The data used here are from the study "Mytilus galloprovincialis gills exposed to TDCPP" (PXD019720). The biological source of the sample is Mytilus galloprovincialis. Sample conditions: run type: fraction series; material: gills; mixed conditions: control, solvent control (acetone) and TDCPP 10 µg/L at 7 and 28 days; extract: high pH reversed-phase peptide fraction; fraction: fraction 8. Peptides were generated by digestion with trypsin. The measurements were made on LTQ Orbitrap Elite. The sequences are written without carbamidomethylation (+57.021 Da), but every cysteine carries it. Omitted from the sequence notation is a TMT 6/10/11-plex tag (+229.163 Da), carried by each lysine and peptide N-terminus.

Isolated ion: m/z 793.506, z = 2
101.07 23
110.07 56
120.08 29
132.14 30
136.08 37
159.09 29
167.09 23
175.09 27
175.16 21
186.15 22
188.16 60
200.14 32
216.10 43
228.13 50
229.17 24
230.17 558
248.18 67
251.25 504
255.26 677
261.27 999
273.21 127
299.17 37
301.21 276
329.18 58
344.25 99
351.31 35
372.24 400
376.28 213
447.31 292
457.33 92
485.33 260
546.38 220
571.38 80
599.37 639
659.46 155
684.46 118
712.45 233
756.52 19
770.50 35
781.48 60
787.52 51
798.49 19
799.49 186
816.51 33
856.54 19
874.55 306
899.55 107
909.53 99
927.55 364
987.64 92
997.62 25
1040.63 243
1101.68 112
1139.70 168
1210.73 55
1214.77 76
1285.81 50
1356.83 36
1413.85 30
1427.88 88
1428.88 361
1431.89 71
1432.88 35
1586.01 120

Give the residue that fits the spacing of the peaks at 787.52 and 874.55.
The gap is 87.03, which matches serine (S), residue mass 87.03.

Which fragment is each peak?
376.28 [y1] | 447.31 [y2] | 546.38 [y3] | 659.46 [y4] | 787.52 [y5] | 874.55 [y6] | 987.64 [y7] | 1101.68 [y8] | 1214.77 [y9] | 1285.81 [y10] | 301.21 [b1] | 372.24 [b2] | 485.33 [b3] | 599.37 [b4] | 712.45 [b5] | 799.49 [b6] | 927.55 [b7] | 1040.63 [b8] | 1139.70 [b9] | 1210.73 [b10] | 770.50 [y5-17] | 856.54 [y6-18] | 781.48 [b6-18] | 909.53 [b7-18] | 273.21 [a1] | 344.25 [a2] | 457.33 [a3] | 571.38 [a4] | 684.46 [a5] | 899.55 [a7] | 1586.01 [precursor] | 200.14 [int. LN-28] | 216.10 [int. SQ] | 228.13 [int. LN] | 299.17 [int. ALN] | 329.18 [int. ISQ] | 101.07 [Q immonium] | 230.17 [cleaved tag]

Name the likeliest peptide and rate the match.
AALNISQIVAK
Certainty: 99%
Other contenders: none

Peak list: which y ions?
y1, y2, y3, y4, y5, y6, y7, y8, y9 and y10.

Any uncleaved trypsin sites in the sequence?
Zero.

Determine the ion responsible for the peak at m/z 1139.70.
m/z 1139.70 = b9; the first 9 residues (AALNISQIV), charge 1+.